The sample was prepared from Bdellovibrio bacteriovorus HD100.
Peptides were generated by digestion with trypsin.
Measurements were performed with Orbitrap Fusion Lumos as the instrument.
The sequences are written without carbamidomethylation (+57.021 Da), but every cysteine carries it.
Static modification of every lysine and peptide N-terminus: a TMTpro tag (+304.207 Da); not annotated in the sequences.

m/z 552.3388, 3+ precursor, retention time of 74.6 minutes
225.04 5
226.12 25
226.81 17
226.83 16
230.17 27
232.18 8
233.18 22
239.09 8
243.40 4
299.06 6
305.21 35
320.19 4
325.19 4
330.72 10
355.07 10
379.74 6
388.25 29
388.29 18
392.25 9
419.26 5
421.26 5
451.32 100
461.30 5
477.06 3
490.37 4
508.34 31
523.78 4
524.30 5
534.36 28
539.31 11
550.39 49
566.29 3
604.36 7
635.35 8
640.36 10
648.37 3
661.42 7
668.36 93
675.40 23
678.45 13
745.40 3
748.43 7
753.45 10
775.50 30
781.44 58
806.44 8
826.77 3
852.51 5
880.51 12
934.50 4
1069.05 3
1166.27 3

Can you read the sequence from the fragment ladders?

The precursor ion at m/z 552.3388 carries charge 3+, so its neutral mass is 1653.995 Da.

y-ion series, C-terminus onward, starting at 19.018 (water plus a proton):
y1 451.32: +432.30 = K(+304.21)
y2 550.39: +99.07 = V
y3 678.45: +128.06 = Q
y4 775.50: +97.05 = P
From the last y ion up to MH+: 879.50 = an unread stretch

For the b series, read from the N-terminus and start from a proton (1.007):
b1 392.25: +391.24 = S with the terminal +304.21
b2 539.31: +147.06 = F
b3 668.36: +129.05 = E
b4 781.44: +113.08 = L/I
b5 880.51: +99.07 = V

We match the spectrum to SFEIVPQVK, calculated mass 1653.995 Da. Note that the steps do not separate L from I.

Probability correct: 99%
Peak assignments: 451.32 [y1] | 668.36 [b3] | 781.44 [b4] | 550.39 [y2] | 305.21 [tag ion] | 775.50 [y4] | 388.25 [y4²⁺] | 226.12 [int PQ] | 678.45 [y3] | 880.51 [b5] | 539.31 [b2] | 640.36 [a3] | 753.45 [a4] | 392.25 [b1] | 661.42 [y3-NH3] | 379.74 [y4-NH3²⁺] | 852.51 [a5] | 325.19 [int VPQ]